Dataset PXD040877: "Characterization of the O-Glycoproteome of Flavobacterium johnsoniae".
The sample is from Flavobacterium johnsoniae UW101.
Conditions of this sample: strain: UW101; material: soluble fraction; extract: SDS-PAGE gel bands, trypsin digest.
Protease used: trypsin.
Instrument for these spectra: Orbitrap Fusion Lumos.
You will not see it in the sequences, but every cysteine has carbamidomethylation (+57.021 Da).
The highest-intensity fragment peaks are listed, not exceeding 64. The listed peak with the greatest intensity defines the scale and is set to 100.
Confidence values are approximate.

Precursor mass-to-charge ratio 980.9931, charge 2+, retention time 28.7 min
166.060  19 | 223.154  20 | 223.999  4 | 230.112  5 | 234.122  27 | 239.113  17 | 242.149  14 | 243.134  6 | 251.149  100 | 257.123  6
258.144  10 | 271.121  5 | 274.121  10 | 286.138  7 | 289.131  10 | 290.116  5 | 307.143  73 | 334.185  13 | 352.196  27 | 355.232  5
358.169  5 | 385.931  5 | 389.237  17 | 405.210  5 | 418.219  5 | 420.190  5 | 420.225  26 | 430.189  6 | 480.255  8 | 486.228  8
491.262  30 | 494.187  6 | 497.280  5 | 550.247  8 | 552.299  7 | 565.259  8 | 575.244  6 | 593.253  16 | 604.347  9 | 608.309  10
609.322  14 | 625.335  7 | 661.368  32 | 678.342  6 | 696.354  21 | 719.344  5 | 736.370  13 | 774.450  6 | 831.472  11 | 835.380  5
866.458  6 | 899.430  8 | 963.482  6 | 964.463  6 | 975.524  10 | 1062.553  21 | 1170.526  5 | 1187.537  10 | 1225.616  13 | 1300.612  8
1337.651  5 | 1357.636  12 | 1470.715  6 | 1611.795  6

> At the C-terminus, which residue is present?
Lysine (K)

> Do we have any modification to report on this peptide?
No modification to report.

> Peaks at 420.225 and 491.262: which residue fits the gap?
Measured gap 71.037 versus residue mass 71.037: a match to alanine (A).

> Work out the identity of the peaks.
307.143 y2; 420.225 y3; 491.262 y4; 604.347 y5; 661.368 y6; 774.450 y7; 831.472 y8; 975.524 y10; 1062.553 y11; 1225.616 y12; 251.149 b2; 352.196 b3; 480.255 b4; 608.309 b5; 736.370 b6; 899.430 b7; 1187.537 b11; 1300.612 b12; 1357.636 b13; 1470.715 b14; 289.131 y2-H2O; 290.116 y2-NH3; 334.185 b3-H2O; 719.344 b6-NH3; 223.154 a2; 230.112 internal TQ; 239.113 internal HT; 242.149 internal GLA; 257.123 internal QQ; 258.144 internal SGI; 274.121 internal LC; 355.232 internal IGLA; 358.169 internal TQQ; 486.228 internal TQQQ

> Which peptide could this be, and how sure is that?
- LHTQQQYSGSGIGLALCK, probability 99%

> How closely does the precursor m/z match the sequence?
Error in ppm: -6.1 (calculated m/z 980.9991).